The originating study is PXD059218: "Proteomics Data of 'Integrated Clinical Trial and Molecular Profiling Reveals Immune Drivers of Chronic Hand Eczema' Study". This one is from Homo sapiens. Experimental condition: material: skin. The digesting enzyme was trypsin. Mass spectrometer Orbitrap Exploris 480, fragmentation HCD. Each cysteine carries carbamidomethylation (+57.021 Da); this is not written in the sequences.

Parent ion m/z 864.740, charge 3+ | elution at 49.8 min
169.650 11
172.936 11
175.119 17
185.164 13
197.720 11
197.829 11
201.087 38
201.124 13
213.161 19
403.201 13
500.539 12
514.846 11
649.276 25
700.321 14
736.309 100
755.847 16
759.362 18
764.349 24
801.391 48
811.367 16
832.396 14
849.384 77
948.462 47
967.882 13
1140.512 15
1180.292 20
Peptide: AELSQM(ox)QTHISDTSVVLSMDNNR, 90%
PTMs: oxidation on M6; Elemental formula: C104H174N32O41S2; Calculated mass: 2591.1956 Da; Backbone bonds with an ion: 7 of 22; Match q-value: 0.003; Cleavage: one end was not made by the enzyme; Order not shown by the fragments: A1-E2, L3-V15, M19-D20
Assignments: 175.12 = y(1) | 185.16 = internal-VL-28 | 201.09 = b(2) | 201.12 = internal-LS | 213.16 = internal-VL | 403.20 = y(3) | 649.28 = y(5) | 736.31 = y(6) | 764.35 = b(14)-18^2 | 849.38 = y(7) | 948.46 = y(8)